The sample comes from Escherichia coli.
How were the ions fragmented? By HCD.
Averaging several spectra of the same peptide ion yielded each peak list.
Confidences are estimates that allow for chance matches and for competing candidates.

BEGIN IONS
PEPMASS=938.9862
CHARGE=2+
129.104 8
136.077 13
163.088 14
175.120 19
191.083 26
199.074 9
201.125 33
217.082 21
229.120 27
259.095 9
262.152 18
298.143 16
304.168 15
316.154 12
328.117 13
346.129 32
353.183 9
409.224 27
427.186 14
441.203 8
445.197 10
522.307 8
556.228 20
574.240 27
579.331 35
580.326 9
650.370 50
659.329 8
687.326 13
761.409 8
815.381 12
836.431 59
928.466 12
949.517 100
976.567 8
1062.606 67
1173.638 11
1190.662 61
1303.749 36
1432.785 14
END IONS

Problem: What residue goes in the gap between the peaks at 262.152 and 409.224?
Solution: Observed 147.072, residue mass 147.068, matched to phenylalanine (F).

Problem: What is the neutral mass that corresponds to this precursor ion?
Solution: 1875.958 Da, where the mass equals 2 times (m/z − 1.00728).

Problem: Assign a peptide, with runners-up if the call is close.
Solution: DLSEELQILE[Carbamidomethyl]AGLFSR
Match probability: 99%
Competing matches: none close

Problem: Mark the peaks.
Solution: y1 175.120, internal-SE-H2O 199.074, a2 201.125, internal-SE 217.082, b2 229.120, internal-EE 259.095, y2 262.152, b3-H2O 298.143, b3 316.154, internal-SEE-H2O 328.117, internal-SEE 346.129, y3 409.224, b4-H2O 427.186, b4 445.197, y4 522.307, b5-H2O 556.228, b5 574.240, y5 579.331, y5 iso1 580.326, y6 650.370, a6 659.329, b6 687.326, b7 815.381, y7 836.431, b8 928.466, y8 949.517, y9 1062.606, y10-NH3 1173.638, y10 1190.662, y11 1303.749, y12 1432.785

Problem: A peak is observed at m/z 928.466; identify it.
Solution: It is b8 at m/z 928.466: the first 8 residues (DLSEELQI), charge 1+.

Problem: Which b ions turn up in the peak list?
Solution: b2, b3, b4, b5, b6, b7 and b8.

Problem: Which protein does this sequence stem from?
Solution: DNA-directed RNA polymerase subunit beta (rpoB, P0A8V2), residues 959 to 974.